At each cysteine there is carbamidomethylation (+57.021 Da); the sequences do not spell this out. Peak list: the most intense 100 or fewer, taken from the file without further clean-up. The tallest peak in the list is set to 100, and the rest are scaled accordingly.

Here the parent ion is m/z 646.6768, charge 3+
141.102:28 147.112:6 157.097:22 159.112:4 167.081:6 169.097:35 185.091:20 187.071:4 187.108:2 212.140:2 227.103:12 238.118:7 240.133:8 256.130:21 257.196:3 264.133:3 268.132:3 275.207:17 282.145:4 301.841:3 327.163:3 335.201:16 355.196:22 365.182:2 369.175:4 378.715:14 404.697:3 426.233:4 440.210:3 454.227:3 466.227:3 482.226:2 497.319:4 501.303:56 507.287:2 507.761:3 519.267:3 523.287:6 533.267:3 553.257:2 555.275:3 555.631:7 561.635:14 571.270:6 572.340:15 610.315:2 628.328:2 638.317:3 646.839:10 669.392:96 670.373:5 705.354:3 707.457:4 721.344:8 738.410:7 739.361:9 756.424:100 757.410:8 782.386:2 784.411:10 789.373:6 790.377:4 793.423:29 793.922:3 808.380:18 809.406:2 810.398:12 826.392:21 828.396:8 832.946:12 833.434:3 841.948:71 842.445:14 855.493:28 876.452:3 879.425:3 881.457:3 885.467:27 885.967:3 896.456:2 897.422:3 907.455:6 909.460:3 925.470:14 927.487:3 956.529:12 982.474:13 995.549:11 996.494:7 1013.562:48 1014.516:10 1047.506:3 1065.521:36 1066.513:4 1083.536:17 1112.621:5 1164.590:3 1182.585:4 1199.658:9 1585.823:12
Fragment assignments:
| m/z | ion |
|---|---|
| 147.112 | y1 +K |
| 275.207 | y2 +K |
| 501.303 | y4 +PE |
| 572.340 | y5 +A |
| 669.392 | y6 +P |
| 335.201 | y6++ |
| 756.424 | y7 +S |
| 378.715 | y7++ |
| 855.493 | y8 +V |
| 956.529 | y9 +T |
| 1013.562 | y10 +G |
| 507.287 | y10++ |
| 1112.621 | y11 +V |
| 1199.658 | y12 +S |
| 1585.823 | y16 |
| 793.423 | y16++ |
| 841.948 | y17++ +P |
| 561.635 | y17+++ |
| 885.467 | y18++ +S |
| 169.097 | b2 +AP |
| 256.130 | b3 +S |
| 638.317 | b7 |
| 739.361 | b8 +T |
| 826.392 | b9 +S |
| 925.470 | b10 +V |
| 982.474 | b11 +G |
| 1083.536 | b12 +T |
| 1182.585 | b13 +V |
| 896.456 | b19++ |
| 257.196 | y2-H2O |
| 738.410 | y7-H2O |
| 995.549 | y10-H2O |
| 784.411 | y16-H2O++ |
| 832.946 | y17-H2O++ |
| 833.434 | y17-NH3++ |
| 876.452 | y18-H2O++ |
| 238.118 | b3-H2O |
| 721.344 | b8-H2O |
| 808.380 | b9-H2O |
| 907.455 | b10-H2O |
| 1065.521 | b12-H2O |
| 1164.590 | b13-H2O |
| 141.102 | a2 |
| 610.315 | a7 |
| 157.097 | int VG |
| 159.112 | int SV-CO |
| 167.081 | int PS-H2O |
| 185.091 | int PS |
| 187.108 | int SV |
| 227.103 | int PE |
| 264.133 | int PSP-H2O |
| 282.145 | int PSP |
| 355.196 | int PEK |
| 369.175 | int SPPS |
| 426.233 | int APEK |
| 466.227 | int PSPPS |
| 523.287 | int PAPEK |
| 571.270 | int PPSTTS |
| 793.922 | y16++ 13C |
| 842.445 | y17++ 13C |
| 885.967 | y18++ 13C |
Call: APSPPSTTSVGTVSPAPEKK
Match confidence: 98%
Molecular formula: C84H140N22O30
Matched intensity: 86%
From protein: 5',5'''-P-1,P-4-tetraphosphate phosphorylase 2 (SMACR_12879, A0A8S8ZGK1)
Residues: 77-96
Residues whose order the peaks leave open: A1-P2, P5-T7, P17-E18

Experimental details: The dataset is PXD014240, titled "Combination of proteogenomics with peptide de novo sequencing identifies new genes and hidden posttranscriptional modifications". The sample analysed here came from Sordaria macrospora. The proteins were cleaved with trypsin.